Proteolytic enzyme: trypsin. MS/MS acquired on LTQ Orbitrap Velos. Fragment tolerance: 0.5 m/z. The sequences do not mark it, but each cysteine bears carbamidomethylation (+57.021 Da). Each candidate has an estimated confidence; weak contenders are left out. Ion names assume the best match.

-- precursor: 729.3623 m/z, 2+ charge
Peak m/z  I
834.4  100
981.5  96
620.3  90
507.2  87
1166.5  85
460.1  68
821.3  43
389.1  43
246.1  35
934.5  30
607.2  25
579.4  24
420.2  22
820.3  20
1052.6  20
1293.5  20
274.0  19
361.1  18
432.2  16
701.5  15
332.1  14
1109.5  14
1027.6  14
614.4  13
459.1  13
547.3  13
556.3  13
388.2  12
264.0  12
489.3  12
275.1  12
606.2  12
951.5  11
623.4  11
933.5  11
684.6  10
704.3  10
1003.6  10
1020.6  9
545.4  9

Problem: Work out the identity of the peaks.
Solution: {"420.2": "y3", "507.2": "y4", "620.3": "y5", "834.4": "y7", "981.5": "y8", "1052.6": "y9", "1109.5": "y10", "1166.5": "y11", "951.5": "b9", "489.3": "y4-H2O", "701.5": "y6-H2O", "274.0": "b2-H2O", "332.1": "b3-NH3", "388.2": "b4-H2O", "389.1": "b4-NH3", "459.1": "b5-H2O", "460.1": "b5-NH3", "606.2": "b6-H2O", "607.2": "b6-NH3", "820.3": "b8-H2O", "821.3": "b8-NH3", "933.5": "b9-H2O", "934.5": "b9-NH3", "1293.5": "b12-H2O", "264.0": "a2"}

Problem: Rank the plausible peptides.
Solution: {"QYGGAFDVLSCLK": 0.99}